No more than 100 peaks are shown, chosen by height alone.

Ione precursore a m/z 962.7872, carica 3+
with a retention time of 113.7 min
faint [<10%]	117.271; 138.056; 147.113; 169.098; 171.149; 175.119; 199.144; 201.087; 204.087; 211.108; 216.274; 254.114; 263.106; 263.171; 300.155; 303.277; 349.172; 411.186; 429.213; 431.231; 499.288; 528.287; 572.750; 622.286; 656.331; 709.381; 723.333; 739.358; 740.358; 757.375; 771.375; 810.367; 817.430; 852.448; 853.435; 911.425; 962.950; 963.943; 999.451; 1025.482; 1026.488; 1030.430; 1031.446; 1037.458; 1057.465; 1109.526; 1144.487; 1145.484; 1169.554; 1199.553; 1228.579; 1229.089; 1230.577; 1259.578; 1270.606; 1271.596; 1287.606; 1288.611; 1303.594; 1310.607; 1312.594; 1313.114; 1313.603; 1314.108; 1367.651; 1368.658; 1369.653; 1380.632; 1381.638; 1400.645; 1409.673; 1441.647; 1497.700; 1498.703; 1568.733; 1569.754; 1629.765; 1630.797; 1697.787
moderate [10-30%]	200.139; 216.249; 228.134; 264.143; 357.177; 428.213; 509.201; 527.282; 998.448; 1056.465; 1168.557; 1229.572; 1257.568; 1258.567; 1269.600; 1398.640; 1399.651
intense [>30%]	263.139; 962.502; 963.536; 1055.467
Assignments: 263.14 y2, 431.23 y4, 1287.61 y13, 1629.77 y17, 199.14 b2, 527.28 b5, 656.33 b6, 771.38 b7, 1030.43 b10, 1144.49 b11, 572.75 b11++, 1257.57 b12, 1441.65 b14, 1228.58 b25++, 1312.59 b27++, 1269.60 y13-H2O, 810.37 b8-H2O, 1303.59 b27-H2O++, 171.15 a2, 1229.57 a12, 264.14 y2 isotope, 528.29 b5 isotope, 1145.48 b11 isotope, 1229.09 b25++ isotope, 1230.58 a12 isotope, 1258.57 b12 isotope, 1259.58 b12 2nd isotope, 1270.61 y13-H2O isotope, 1288.61 y13 isotope
Call: VVGDREN[Deamidated]GSDNLPSSAGSGDKPLSDPAPF
Chance of being right: 0.85
Alternatives: -
Bonds covered: 11 of 28
Precursor neutral mass: 2885.340 Da

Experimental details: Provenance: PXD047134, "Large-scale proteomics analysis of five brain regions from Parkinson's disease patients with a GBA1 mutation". Sample from Homo sapiens. Non-targeted proteomics of post-mortem brain tissue from Parkinson's disease patients with a GBA1 mutation, idiopathic Parkinson's disease patients and matched controls. The study asks how protein levels and pathways differ between these groups across five brain regions. Protease used: trypsin. Tandem mass spectra were obtained on Q Exactive HF by means of HCD fragmentation.